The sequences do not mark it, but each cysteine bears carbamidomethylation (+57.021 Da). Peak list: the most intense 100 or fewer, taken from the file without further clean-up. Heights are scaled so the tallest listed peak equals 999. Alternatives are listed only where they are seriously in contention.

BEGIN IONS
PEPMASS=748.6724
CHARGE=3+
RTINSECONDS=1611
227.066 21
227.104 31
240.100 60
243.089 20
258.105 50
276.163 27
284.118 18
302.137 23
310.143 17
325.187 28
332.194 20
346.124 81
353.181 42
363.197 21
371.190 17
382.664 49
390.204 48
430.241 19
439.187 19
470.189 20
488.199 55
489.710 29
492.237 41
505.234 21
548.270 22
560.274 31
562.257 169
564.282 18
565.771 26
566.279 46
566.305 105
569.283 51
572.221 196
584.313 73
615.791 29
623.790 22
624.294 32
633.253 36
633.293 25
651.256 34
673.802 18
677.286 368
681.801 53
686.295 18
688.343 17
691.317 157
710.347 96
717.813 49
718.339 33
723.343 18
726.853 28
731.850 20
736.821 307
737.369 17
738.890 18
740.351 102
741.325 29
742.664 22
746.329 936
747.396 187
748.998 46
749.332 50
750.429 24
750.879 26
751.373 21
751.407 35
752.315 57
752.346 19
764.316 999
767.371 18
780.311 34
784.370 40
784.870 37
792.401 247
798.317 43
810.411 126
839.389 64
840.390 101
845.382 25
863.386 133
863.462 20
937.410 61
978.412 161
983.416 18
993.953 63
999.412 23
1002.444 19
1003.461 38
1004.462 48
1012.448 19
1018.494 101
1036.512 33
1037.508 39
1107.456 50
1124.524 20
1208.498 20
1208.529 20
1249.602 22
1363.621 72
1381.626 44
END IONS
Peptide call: EQLGRPEPETEDVSN[Deamidated]GDTNR
Confidence: 0.99
Modifications: deamidation on N15; Chemical formula: C89H142N28O40; Calculated mass: 2242.9938 Da; Share of listed intensity explained: 55%; Backbone bonds with an ion: 13 of 19; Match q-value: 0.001; Residues the ladder does not order: E1-Q2, G4-R5, P6-E7, P8-E9, T18-R20
Annotation:
  764.316 y7
  677.286 y6
  792.401 b7-H2O
  572.221 internal PETED
  562.257 y5
  978.412 y9
  691.317 b12++
  863.386 y8
  810.411 b7
  566.305 b5-H2O
  1018.494 b9-H2O
  346.124 internal TED
  584.313 b5
  1363.621 b12-H2O
  993.953 y18++
  937.410 y17++
  240.100 b2-H2O
  569.283 b10++
  258.105 b2
  1107.456 y10
  382.664 y7++
  717.813 y13++
  390.204 y3
  1381.626 b12
  353.181 b3-H2O
  784.370 b14++
  1037.508 b9 13C
  784.870 b14++ 13C
  1036.512 b9
  227.104 internal PE
  560.274 b10-H2O++
  489.710 y9++
  845.382 y8-H2O
  302.137 internal DVS
  742.664 p-H2O+++
  505.234 y4
  1208.498 y11
  731.850 b13-H2O++
  371.190 b3

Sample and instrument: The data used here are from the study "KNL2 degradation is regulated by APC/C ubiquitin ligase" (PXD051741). Sample organism: Arabidopsis thaliana. Recorded for this sample: extract: IgG bead affinity purification, in-gel tryptic digest. The peptides result from digestion with trypsin. MS/MS acquired on maXis.